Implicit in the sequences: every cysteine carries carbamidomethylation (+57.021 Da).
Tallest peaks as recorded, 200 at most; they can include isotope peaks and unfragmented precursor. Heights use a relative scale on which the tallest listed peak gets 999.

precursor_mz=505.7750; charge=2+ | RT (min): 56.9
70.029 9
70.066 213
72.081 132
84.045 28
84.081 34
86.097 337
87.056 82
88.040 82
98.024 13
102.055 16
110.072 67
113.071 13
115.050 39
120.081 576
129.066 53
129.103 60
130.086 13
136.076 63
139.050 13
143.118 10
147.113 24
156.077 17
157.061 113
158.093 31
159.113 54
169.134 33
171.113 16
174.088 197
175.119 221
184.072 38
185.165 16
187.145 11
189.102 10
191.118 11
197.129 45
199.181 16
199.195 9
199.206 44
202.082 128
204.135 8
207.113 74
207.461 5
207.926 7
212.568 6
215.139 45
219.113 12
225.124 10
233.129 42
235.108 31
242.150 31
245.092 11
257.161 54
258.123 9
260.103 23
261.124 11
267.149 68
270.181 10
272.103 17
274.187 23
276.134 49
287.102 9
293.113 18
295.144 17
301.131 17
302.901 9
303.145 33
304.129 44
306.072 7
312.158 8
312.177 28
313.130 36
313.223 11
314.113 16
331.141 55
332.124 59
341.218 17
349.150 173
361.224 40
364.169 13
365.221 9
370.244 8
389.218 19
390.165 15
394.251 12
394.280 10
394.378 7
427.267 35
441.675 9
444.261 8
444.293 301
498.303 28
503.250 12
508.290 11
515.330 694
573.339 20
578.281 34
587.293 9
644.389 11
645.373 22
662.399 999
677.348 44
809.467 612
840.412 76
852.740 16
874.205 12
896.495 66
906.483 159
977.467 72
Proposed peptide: NSFFAGLVR
Posterior probability: 0.99
Other possibilities: none
Elemental formula: C47H71N13O12
Monoisotopic mass: 1009.5345 Da
Bonds covered: 7 of 8
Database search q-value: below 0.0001
Residues the ladder does not order: G6-L7
What each peak is:
- 175.119: y1
- 274.187: y2
- 444.293: y4
- 515.330: y5
- 662.399: y6
- 809.467: y7
- 896.495: y8
- 202.082: b2
- 349.150: b3
- 158.093: y1-17
- 257.161: y2-17
- 370.244: y3-17
- 427.267: y4-17
- 498.303: y5-17
- 645.373: y6-17
- 184.072: b2-18
- 331.141: b3-18
- 332.124: b3-17
- 87.056: a1
- 174.088: a2
- 129.066: internal-AG
- 143.118: internal-GL-28
- 171.113: internal-GL
- 191.118: internal-FA-28
- 207.113: internal-SF-28
- 219.113: internal-FA
- 235.108: internal-SF
- 242.150: internal-AGL
- 267.149: internal-FF-28
- 270.181: internal-GLV
- 276.134: internal-FAG
- 295.144: internal-FF
- 341.218: internal-AGLV
- 389.218: internal-FAGL
- 72.081: imm V
- 86.097: imm L/I
- 120.081: imm F
Probable co-eluting peptide: ELSVPYELLHYVHEHR/4 at m/z 506.01, with y2 312.177, y4 578.281, y5 677.348, y6 840.412, y7 977.467

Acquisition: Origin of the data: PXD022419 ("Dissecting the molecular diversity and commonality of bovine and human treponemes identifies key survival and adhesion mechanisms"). Peptides were produced with trypsin as the protease. Instrument: Q Exactive.